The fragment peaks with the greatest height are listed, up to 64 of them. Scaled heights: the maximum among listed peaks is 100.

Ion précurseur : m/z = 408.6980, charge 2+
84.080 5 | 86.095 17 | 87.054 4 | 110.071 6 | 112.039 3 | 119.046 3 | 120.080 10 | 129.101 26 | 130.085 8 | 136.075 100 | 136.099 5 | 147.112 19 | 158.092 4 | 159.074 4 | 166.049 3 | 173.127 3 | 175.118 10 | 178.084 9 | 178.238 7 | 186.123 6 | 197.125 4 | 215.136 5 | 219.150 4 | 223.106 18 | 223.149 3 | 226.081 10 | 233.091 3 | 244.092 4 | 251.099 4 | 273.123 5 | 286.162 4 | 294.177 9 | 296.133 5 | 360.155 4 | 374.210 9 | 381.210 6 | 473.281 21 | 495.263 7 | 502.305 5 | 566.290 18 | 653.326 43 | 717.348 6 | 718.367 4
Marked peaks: immonium K-NH3 (84.080); immonium N (87.054); immonium F (120.080); y1-H2O (129.101); y1-NH3 (130.085); immonium Y (136.075); y1 (147.112); SA internal (159.074); a2 (223.106); b2-H2O (233.091); b2 (251.099); y2 (294.177); y3 (381.210); y4 (495.263); y5 (566.290); y6 (653.326)
Suggested sequence: YSANSFK
Chance of being right: 99%
Formula: C37H53N9O12
Error: +0.1 ppm
Backbone bonds with an ion: 6 of 6
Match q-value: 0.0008
Residues whose order the peaks leave open: none

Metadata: Recorded for this sample: organism: Saccharomyces cerevisiae. Peptides were generated by digestion with trypsin. Dissociation method: HCD.